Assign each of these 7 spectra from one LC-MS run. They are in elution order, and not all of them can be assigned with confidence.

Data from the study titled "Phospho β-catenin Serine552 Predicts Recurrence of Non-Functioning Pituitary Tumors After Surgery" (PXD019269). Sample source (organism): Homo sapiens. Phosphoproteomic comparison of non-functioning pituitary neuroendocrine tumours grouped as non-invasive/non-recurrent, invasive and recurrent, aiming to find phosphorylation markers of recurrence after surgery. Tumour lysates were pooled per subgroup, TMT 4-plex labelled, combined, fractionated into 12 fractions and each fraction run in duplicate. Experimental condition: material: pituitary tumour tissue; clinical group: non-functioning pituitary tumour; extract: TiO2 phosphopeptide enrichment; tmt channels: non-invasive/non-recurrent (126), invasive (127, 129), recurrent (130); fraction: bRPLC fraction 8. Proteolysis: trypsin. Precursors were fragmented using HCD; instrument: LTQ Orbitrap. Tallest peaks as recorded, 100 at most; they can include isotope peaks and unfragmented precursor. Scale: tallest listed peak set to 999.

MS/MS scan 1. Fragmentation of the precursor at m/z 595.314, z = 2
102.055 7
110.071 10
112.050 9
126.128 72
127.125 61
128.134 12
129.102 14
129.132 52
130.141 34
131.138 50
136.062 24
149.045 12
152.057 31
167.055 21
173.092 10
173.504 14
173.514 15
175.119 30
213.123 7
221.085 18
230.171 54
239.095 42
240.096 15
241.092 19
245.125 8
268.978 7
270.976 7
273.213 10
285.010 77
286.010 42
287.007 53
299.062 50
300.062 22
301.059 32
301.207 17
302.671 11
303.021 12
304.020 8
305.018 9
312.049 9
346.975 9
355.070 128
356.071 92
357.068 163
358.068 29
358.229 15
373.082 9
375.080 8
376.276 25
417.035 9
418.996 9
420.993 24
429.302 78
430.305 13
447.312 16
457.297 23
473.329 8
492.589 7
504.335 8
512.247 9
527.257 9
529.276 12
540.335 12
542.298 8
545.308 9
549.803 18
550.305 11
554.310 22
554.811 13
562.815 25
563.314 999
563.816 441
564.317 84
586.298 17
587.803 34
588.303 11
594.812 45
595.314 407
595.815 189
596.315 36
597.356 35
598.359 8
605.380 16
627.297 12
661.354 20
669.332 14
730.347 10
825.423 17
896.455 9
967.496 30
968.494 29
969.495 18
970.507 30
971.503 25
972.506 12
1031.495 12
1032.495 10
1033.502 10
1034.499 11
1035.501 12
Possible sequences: {"(+229.16)-AGVM(+15.99)GPP(+15.99)GSR": 0.35}
Labelled peaks:
* 563.314 = prec-CH4SO^2+
* 563.816 = prec-CH4SO^2+ isotope
* 595.314 = prec^2+
* 595.815 = prec^2+ isotope
* 564.317 = prec-CH4SO^2+ 2nd isotope
* 429.302 = a3
* 126.128 = tag reporter
* 127.125 = tag reporter
* 230.171 = cleaved tag
* 129.132 = tag reporter
* 131.138 = tag reporter
* 596.315 = prec^2+ 2nd isotope
* 597.356 = b5-CH4SO
* 130.141 = tag reporter
* 175.119 = y1
* 457.297 = b3
* 661.354 = b5
* 825.423 = y9-CH4SO
* 586.298 = y6
* 301.207 = b1
* 358.229 = b2
* 669.332 = y7-CH4SO
* 430.305 = a3 isotope
* 529.276 = y5
* 540.335 = b4-CH4SO
* 128.134 = tag reporter
* 273.213 = a1
* 512.247 = y5-NH3
* 245.125 = y2-NH3
* 598.359 = b5-CH4SO isotope

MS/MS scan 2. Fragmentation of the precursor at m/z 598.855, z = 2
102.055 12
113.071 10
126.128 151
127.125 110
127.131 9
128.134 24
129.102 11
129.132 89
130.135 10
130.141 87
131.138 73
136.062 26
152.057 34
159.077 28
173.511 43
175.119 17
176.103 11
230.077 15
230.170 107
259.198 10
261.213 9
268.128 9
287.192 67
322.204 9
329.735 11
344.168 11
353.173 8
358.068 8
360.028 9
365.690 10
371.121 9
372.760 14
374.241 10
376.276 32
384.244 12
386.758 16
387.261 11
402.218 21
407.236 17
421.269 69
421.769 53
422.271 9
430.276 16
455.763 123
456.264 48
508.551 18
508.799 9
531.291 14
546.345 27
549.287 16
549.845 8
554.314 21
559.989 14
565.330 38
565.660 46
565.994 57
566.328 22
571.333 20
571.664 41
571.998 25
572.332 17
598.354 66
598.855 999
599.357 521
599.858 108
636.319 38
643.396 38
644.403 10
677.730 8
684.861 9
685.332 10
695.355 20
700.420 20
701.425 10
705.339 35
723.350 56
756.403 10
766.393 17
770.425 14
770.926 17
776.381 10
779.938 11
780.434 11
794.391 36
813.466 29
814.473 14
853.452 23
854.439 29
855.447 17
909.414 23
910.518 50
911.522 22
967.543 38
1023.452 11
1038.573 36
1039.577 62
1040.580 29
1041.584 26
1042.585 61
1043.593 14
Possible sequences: {"(+229.16)-GPP(+15.99)GPP(+15.99)GK(+229.16)": 0.75}
Labelled peaks:
* 598.855 = prec^2+
* 599.357 = prec^2+ isotope
* 126.128 = tag reporter
* 455.763 = y7^2+
* 127.125 = tag reporter
* 599.858 = prec^2+ 2nd isotope
* 230.170 = cleaved tag
* 129.132 = tag reporter
* 130.141 = tag reporter
* 131.138 = tag reporter
* 287.192 = b1
* 910.518 = y7
* 456.264 = y7^2+ isotope
* 643.396 = y4
* 376.276 = y1
* 813.466 = y6
* 546.345 = y3
* 128.134 = tag reporter
* 911.522 = y7 isotope
* 554.314 = b4
* 700.420 = y5
* 407.236 = y6^2+
* 814.473 = y6 isotope
* 384.244 = b2
* 701.425 = y5 isotope
* 644.403 = y4 isotope
* 259.198 = a1
* 130.135 = tag reporter
* 127.131 = tag reporter
* 268.128 = int. PP(+15.99)G
* 322.204 = y4^2+

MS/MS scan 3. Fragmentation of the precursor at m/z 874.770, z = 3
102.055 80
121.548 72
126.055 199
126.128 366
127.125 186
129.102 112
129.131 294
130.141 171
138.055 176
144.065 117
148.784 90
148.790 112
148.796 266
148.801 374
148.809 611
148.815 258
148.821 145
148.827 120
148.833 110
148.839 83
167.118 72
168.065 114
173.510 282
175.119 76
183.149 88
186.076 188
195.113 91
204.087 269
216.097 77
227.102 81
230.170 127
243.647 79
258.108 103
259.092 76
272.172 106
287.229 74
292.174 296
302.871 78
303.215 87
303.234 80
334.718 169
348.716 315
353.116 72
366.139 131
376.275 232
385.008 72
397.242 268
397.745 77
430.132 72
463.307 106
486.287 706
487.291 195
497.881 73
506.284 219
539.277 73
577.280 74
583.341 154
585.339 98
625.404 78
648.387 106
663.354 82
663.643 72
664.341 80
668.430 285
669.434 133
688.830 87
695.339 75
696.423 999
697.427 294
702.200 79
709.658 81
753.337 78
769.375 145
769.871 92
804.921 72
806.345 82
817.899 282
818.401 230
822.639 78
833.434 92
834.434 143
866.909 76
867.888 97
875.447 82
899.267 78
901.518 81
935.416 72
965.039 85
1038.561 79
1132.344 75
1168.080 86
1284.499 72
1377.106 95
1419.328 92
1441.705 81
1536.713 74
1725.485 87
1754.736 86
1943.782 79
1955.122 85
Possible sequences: {"(+229.16)-GAQPLPPPPPSQS(+79.97)PEPTEPHPR": 0.75, "(+229.16)-GAQPLPPPPPS(+79.97)QSPEPTEPHPR": 0.10}
Labelled peaks for the leading candidate:
* 696.423 = b5
* 486.287 = b3
* 126.128 = tag reporter
* 697.427 = b5 isotope
* 129.131 = tag reporter
* 668.430 = a5
* 817.899 = y15-H3PO4^2+
* 818.401 = y15-H3PO4^2+ isotope
* 506.284 = y4
* 487.291 = b3 isotope
* 127.125 = tag reporter
* 130.141 = tag reporter
* 583.341 = b4
* 769.375 = y14-H3PO4^2+
* 669.434 = a5 isotope
* 230.170 = cleaved tag
* 272.172 = y2
* 769.871 = y14-H3PO4^2+ isotope
* 833.434 = y7
* 102.055 = imm(E)
* 175.119 = y1

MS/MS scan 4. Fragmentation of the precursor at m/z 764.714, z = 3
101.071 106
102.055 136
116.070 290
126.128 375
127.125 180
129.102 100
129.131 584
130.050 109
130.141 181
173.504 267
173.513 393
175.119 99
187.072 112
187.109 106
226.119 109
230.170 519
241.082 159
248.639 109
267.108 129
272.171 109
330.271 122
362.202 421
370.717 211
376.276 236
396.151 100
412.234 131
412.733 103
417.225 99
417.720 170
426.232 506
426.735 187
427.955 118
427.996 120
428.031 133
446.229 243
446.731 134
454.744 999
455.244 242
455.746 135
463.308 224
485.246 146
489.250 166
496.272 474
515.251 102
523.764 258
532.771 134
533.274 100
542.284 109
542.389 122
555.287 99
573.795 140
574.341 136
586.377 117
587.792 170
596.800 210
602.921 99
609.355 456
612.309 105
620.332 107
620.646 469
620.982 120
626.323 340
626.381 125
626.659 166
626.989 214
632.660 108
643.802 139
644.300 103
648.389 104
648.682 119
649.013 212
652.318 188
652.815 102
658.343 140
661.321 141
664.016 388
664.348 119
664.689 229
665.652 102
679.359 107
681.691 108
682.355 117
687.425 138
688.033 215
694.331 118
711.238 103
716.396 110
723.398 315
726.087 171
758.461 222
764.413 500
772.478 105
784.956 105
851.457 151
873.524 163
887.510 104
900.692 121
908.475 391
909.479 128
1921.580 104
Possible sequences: {"(+229.16)-EHLNQGS(+79.97)SQETDK(+229.16)LAP": 0.75, "(+229.16)-EHLNQGSS(+79.97)QETDK(+229.16)LAP": 0.25}
Labelled peaks for the leading candidate:
* 454.744 = b6^2+
* 129.131 = tag reporter
* 230.170 = cleaved tag
* 426.232 = b5^2+
* 496.272 = b2
* 609.355 = b3
* 362.202 = b4^2+
* 908.475 = b6
* 126.128 = tag reporter
* 723.398 = b4
* 116.070 = y1
* 446.229 = b6-NH3^2+
* 455.244 = b6^2+ isotope
* 596.800 = b9-H3PO4^2+
* 426.735 = b5^2+ isotope
* 130.141 = tag reporter
* 127.125 = tag reporter
* 417.720 = b5-NH3^2+
* 489.250 = b7-H3PO4^2+
* 873.524 = y6
* 851.457 = b5
* 661.321 = b10-H3PO4^2+
* 687.425 = int. TDK(+229.16)L
* 574.341 = int. TDK(+229.16)
* 102.055 = imm(E)
* 455.746 = b6^2+ 2nd isotope
* 532.771 = b8-H3PO4^2+
* 446.731 = b6-NH3^2+ isotope
* 909.479 = b6 isotope
* 542.389 = int. K(+229.16)LA
* 586.377 = int. DK(+229.16)L
* 248.639 = b2^2+
* 187.109 = y2
* 101.071 = imm(Q)
* 772.478 = y5
* 533.274 = b8-H3PO4^2+ isotope
* 417.225 = b5-H2O^2+

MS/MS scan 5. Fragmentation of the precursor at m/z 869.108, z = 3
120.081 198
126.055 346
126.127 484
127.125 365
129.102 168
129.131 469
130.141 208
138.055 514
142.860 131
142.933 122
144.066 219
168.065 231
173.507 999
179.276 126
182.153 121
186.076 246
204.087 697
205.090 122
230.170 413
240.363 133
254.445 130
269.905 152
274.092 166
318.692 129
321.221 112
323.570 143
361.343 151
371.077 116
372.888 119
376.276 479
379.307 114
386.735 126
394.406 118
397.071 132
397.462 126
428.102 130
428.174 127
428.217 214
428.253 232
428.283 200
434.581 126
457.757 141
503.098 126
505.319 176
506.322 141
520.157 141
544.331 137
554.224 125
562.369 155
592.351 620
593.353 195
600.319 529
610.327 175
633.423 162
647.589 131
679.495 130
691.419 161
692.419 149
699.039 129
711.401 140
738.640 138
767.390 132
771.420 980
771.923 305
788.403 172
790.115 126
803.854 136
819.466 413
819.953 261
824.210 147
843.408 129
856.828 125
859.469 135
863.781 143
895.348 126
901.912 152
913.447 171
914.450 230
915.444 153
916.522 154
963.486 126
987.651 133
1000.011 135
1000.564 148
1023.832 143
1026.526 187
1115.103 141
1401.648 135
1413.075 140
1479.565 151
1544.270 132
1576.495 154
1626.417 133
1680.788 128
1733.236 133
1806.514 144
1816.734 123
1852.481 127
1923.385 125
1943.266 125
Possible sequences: {"(+229.16)-GSPEPSEIN(+0.98)GDNSTGLQVSEK(+229.16) as its M+1 isotope": 0.70, "(+229.16)-GSPEPSEINGDN(+0.98)STGLQVSEK(+229.16) as its M+1 isotope": 0.20}
Labelled peaks for the leading candidate:
* 592.351 = y3
* 600.319 = b4
* 126.127 = tag reporter
* 376.276 = y1
* 129.131 = tag reporter
* 230.170 = cleaved tag
* 127.125 = tag reporter
* 914.450 = b7 isotope
* 130.141 = tag reporter
* 593.353 = y3 isotope
* 1026.526 = b8
* 505.319 = y2
* 913.447 = b7
* 691.419 = y4
* 692.419 = y4 isotope
* 506.322 = y2 isotope

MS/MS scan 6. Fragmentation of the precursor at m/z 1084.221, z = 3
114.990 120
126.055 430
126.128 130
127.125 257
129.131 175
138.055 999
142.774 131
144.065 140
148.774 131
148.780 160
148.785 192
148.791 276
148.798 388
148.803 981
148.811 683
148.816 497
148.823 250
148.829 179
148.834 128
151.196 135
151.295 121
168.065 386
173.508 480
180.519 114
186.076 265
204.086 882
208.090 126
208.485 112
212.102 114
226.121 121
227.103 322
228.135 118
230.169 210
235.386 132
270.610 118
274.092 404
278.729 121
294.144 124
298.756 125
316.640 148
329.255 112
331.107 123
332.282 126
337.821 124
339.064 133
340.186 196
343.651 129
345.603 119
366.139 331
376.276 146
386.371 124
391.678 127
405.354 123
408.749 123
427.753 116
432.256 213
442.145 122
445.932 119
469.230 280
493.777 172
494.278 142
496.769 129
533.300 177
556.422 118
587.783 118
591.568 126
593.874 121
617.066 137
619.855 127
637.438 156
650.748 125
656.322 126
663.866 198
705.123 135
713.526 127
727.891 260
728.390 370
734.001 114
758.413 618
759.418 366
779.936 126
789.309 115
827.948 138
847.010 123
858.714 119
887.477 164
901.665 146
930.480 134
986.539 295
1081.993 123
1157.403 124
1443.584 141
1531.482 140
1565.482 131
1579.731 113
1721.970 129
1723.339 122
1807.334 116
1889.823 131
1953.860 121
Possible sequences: {"SPGSNSK(+229.16)VPEIEVTVEGPNNNNPQTSAVR": 0.75}
Labelled peaks:
* 758.413 = y7
* 728.390 = b12^2+ isotope
* 759.418 = y7 isotope
* 986.539 = b8
* 727.891 = b12^2+
* 127.125 = tag reporter
* 432.256 = y4
* 230.169 = cleaved tag
* 533.300 = y5
* 129.131 = tag reporter
* 493.777 = b8^2+
* 887.477 = b7
* 494.278 = b8^2+ isotope
* 827.948 = b14^2+
* 126.128 = tag reporter
* 656.322 = y12^2+
* 1579.731 = y15-NH3

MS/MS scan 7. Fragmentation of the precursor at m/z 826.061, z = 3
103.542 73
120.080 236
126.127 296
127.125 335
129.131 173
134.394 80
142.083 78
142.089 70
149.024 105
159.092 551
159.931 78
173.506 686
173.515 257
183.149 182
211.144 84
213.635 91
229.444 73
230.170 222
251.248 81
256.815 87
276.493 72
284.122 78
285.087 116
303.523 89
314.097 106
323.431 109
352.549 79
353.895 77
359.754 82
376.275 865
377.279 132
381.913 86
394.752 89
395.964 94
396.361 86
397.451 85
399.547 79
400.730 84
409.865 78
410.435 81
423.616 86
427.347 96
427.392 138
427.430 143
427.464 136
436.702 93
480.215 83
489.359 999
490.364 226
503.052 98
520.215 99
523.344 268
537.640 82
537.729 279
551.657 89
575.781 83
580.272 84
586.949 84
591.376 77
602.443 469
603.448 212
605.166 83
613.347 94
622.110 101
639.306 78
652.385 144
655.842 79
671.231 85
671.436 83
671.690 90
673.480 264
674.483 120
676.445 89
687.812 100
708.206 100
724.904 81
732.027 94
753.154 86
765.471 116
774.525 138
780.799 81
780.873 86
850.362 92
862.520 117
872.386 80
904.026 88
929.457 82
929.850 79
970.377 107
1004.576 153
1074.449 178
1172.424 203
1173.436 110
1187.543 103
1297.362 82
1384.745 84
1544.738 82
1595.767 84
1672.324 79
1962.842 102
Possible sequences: {"(+229.16)-GTGQS(+79.97)DDSDIWDDTALIK(+229.16) as its M+1 isotope": 0.90, "(+229.16)-GT(+79.97)GQSDDSDIWDDTALIK(+229.16) as its M+1 isotope": 0.10}
Labelled peaks for the leading candidate:
* 489.359 = y2
* 376.275 = y1
* 159.092 = imm(W)
* 602.443 = y3
* 127.125 = tag reporter
* 126.127 = tag reporter
* 673.480 = y4
* 490.364 = y2 isotope
* 230.170 = cleaved tag
* 603.448 = y3 isotope
* 1172.424 = b9
* 1074.449 = b9-H3PO4
* 129.131 = tag reporter
* 1004.576 = y7
* 652.385 = y9^2+
* 774.525 = y5
* 377.279 = y1 isotope
* 674.483 = y4 isotope
* 1173.436 = b9 isotope
* 970.377 = b7
* 1187.543 = b10-H3PO4
* 872.386 = b7-H3PO4